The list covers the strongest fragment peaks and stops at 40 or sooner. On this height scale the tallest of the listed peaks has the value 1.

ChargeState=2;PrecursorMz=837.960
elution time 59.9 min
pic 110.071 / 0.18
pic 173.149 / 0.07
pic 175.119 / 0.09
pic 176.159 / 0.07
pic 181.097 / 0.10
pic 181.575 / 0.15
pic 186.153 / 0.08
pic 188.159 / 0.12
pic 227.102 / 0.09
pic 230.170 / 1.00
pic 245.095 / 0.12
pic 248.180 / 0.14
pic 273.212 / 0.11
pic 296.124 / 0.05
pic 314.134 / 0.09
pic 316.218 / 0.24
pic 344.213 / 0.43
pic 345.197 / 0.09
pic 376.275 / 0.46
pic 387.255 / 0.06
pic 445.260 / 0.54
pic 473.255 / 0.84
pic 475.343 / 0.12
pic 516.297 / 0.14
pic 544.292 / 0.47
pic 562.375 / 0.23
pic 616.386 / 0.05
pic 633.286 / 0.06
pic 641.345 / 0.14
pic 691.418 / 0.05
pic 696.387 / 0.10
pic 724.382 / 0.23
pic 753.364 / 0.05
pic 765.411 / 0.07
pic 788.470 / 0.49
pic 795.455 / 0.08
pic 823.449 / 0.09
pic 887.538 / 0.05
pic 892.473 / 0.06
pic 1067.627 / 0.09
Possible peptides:
  [+229.1629]-NEAPM[+15.9949]VPESVK[+229.1629] (99%)
Elemental formula: C67[13C]8H125N15[15N]2O23S
Monoisotopic mass: 1673.9064 Da
Explained intensity: 77%
Bond coverage: 10 of 10
Protein's organism: Mus musculus
Observed mass: 1673.905 Da
Order not shown by the fragments: none
Peak labels:
pic 110.071 / 0.18 none
pic 173.149 / 0.07 none
pic 175.119 / 0.09 none
pic 176.159 / 0.07 none
pic 181.097 / 0.10 none
pic 181.575 / 0.15 none
pic 186.153 / 0.08 none
pic 188.159 / 0.12 none
pic 227.102 / 0.09 int(PE)
pic 230.170 / 1.00 cleaved tag
pic 245.095 / 0.12 int(PM[+15.9949])
pic 248.180 / 0.14 none
pic 273.212 / 0.11 none
pic 296.124 / 0.05 int(PES-H2O)
pic 314.134 / 0.09 int(PES)
pic 316.218 / 0.24 a1
pic 344.213 / 0.43 b1
pic 345.197 / 0.09 none
pic 376.275 / 0.46 y1
pic 387.255 / 0.06 none
pic 445.260 / 0.54 a2
pic 473.255 / 0.84 b2
pic 475.343 / 0.12 y2
pic 516.297 / 0.14 a3
pic 544.292 / 0.47 b3
pic 562.375 / 0.23 y3
pic 616.386 / 0.05 none
pic 633.286 / 0.06 none
pic 641.345 / 0.14 b4
pic 691.418 / 0.05 y4
pic 696.387 / 0.10 none
pic 724.382 / 0.23 b5-CH4SO
pic 753.364 / 0.05 none
pic 765.411 / 0.07 none
pic 788.470 / 0.49 y5
pic 795.455 / 0.08 none
pic 823.449 / 0.09 b6-CH4SO
pic 887.538 / 0.05 y6
pic 892.473 / 0.06 none
pic 1067.627 / 0.09 y8-CH4SO

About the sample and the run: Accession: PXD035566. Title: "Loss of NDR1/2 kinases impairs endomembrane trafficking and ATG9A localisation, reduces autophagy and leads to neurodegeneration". The biological material was derived from Mus musculus. Experimental condition: strain: C57BL/6J background; material: hippocampus; time: postnatal day 20; extract: total proteome (phospho-enrichment flow-through), high-pH reversed-phase fraction; tmt mix: 5 control and 5 Ndr1/2 double knockout hippocampi; fraction: high-pH fraction 4. enzyme=trypsin. Acquisition details: instrument Orbitrap Eclipse, fragmentation HCD.